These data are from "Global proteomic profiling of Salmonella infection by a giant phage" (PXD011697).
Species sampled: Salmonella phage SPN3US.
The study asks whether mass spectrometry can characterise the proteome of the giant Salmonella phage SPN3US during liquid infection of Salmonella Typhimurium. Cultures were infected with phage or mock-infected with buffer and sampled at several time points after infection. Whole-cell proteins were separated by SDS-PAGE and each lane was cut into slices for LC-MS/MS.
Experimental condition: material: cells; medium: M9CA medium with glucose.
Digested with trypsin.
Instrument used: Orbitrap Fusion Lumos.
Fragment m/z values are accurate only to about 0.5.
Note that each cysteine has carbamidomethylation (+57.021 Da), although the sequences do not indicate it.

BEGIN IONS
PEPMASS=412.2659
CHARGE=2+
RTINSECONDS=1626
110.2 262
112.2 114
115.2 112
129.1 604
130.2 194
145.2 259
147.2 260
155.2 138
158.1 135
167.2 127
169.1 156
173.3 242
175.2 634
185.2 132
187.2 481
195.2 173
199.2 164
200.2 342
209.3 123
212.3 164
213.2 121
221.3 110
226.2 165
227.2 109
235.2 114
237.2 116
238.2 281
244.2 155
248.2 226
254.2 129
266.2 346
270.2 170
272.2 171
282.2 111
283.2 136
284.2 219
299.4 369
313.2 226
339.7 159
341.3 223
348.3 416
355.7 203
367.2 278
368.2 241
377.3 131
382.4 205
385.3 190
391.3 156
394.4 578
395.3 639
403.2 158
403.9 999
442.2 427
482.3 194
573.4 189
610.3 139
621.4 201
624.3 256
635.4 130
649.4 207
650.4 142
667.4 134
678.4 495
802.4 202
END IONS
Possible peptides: {"KPRPVAR": "high"}
Modified residues: none | Precursor error: -1.9 ppm | Intensity explained: 16% | Backbone bonds with an ion: 4 of 6 | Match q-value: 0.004 | Order taken from the database: P4-A6
Annotated peaks:
175.2: y1
442.2: y4
348.3: y6++
649.4: b6
382.4: b3
226.2: b2
403.2: prec-H2O++
158.1: y1-NH3
209.3: b2-NH3